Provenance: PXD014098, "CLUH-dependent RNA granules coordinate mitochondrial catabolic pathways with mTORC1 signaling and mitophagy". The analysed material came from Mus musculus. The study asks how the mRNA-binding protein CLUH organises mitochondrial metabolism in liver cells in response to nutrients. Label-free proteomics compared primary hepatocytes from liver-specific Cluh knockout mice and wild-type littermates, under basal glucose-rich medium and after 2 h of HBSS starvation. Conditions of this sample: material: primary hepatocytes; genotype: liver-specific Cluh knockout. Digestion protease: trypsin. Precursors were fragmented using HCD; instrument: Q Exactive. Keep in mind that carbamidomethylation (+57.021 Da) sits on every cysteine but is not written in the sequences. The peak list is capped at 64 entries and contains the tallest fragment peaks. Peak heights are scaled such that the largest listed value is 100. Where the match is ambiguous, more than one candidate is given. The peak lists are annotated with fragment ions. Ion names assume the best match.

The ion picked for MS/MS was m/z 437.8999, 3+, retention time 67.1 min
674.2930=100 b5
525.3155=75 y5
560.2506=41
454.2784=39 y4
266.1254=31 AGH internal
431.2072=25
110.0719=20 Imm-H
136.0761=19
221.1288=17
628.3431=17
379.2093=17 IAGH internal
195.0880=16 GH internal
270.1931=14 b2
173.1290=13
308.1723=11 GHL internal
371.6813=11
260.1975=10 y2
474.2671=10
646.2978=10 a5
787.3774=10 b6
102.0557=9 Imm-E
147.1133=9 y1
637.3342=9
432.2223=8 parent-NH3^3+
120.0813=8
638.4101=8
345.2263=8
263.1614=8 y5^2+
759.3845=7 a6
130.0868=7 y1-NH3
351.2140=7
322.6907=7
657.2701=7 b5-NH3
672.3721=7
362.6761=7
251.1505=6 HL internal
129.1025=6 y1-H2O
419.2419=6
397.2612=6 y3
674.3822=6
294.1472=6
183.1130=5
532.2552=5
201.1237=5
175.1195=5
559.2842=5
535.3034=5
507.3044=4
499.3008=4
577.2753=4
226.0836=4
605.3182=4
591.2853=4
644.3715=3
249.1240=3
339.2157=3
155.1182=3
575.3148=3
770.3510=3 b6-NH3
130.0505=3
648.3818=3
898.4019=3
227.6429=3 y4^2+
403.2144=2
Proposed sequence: RLCEN[+0.9840]IAGHLK
Estimated probability: 0.75
Other contenders: none of these [0.25]